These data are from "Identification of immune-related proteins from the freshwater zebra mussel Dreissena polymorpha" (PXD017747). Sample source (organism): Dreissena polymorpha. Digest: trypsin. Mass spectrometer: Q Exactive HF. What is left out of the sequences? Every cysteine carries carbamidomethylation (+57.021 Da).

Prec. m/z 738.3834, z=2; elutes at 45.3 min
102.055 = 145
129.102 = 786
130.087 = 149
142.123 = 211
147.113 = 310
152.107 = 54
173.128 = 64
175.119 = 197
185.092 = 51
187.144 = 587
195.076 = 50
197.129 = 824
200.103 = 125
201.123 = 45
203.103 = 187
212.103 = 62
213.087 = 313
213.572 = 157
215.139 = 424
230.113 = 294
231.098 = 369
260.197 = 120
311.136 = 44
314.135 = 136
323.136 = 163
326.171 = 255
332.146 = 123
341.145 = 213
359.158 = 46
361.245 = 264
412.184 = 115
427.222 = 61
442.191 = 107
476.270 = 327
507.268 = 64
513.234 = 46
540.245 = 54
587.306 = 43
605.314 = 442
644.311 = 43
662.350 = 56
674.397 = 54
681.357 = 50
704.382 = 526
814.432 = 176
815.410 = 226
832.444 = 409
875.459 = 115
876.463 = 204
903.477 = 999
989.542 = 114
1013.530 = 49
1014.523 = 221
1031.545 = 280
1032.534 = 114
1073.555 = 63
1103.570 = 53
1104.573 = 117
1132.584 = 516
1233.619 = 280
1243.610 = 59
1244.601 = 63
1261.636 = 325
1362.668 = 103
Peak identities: 147.113 (y1 +K); 260.197 (y2 +L); 361.245 (y3 +T); 476.270 (y4 +D); 605.314 (y5 +E); 704.382 (y6 +V); 832.444 (y7 +Q); 903.477 (y8 +A); 1031.545 (y9 +Q); 1132.584 (y10 +T); 1261.636 (y11 +E); 1362.668 (y12 +T); 215.139 (b2 +IT); 129.102 (y1-H2O); 130.087 (y1-NH3); 587.306 (y5-H2O); 814.432 (y7-H2O); 815.410 (y7-NH3); 1013.530 (y9-H2O); 507.268 (y9-H2O^2); 1243.610 (y11-H2O); 1244.601 (y11-NH3); 197.129 (b2-H2O); 326.171 (b3-H2O); 427.222 (b4-H2O); 187.144 (a2); 200.103 (int QA); 203.103 (int TE-CO); 212.103 (int TQ-H2O); 213.087 (int TE-H2O); 230.113 (int TQ); 231.098 (int TE); 314.135 (int TET-H2O); 332.146 (int TET); 341.145 (int ETQ-H2O); 359.158 (int ETQ); 102.055 (immonium E)
Plausible peptides: {"ITETQAQVEDTLK": "99%"}
Elemental formula: C62H106N16O25
Calculated mass: 1474.7515 Da
Intensity explained: 79%
Bonds covered: 12 of 12
Source protein: C1q domain-containing protein (DPMN_192709, A0A9D4BFD0)
Protein's organism: Dreissena polymorpha
Order not shown by the fragments: none